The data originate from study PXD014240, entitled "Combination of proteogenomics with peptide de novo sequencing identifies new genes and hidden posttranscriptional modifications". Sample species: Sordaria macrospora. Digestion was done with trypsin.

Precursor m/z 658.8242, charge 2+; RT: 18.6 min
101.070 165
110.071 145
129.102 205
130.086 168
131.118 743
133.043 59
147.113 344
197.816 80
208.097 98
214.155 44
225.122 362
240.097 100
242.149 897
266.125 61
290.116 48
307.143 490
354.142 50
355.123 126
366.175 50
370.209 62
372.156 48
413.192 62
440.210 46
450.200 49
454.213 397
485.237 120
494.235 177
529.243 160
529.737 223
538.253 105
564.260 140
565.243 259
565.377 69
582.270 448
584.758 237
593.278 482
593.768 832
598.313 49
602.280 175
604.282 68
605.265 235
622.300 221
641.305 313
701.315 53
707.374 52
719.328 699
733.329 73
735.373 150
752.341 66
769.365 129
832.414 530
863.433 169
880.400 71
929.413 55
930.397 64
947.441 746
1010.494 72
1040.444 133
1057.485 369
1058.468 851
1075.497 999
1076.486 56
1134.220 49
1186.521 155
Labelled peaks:
| m/z | ion |
|---|---|
| 147.113 | y1 +K |
| 307.143 | y2 +C[+57.0215] |
| 454.213 | y3 +F |
| 582.270 | y4 +Q |
| 719.328 | y5 +H |
| 832.414 | y6 +L |
| 947.441 | y7 +D |
| 1075.497 | y8 +Q |
| 538.253 | y8++ |
| 602.280 | y9++ +Q |
| 242.149 | b2 +IQ |
| 370.209 | b3 +Q |
| 485.237 | b4 +D |
| 598.313 | b5 +L |
| 735.373 | b6 +H |
| 863.433 | b7 +Q |
| 1010.494 | b8 +F |
| 129.102 | y1-H2O |
| 130.086 | y1-NH3 |
| 290.116 | y2-NH3 |
| 564.260 | y4-H2O |
| 565.243 | y4-NH3 |
| 929.413 | y7-H2O |
| 930.397 | y7-NH3 |
| 1057.485 | y8-H2O |
| 1058.468 | y8-NH3 |
| 529.243 | y8-H2O++ |
| 529.737 | y8-NH3++ |
| 1186.521 | y9-NH3 |
| 593.278 | y9-H2O++ |
| 593.768 | y9-NH3++ |
| 225.122 | b2-NH3 |
| 214.155 | a2 |
| 266.125 | internal HQ |
| 366.175 | internal DLH |
| 413.192 | internal HQF |
| 494.235 | internal QDLH |
| 101.070 | Imm-Q |
| 110.071 | Imm-H |
| 133.043 | Imm-C(cam) |
Likeliest peptide: IQQDLHQFC[+57.0215]K, 99%
Modified residues: carbamidomethylation on C9
Calculated mass: 1315.6343 Da
Explained intensity: 79%
Bond coverage: 9 of 9
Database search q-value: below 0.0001
Source protein: Uncharacterized protein (SMACR_01546, A0A8S9A0V1)
Residues: 358-367
Protein's organism: Sordaria macrospora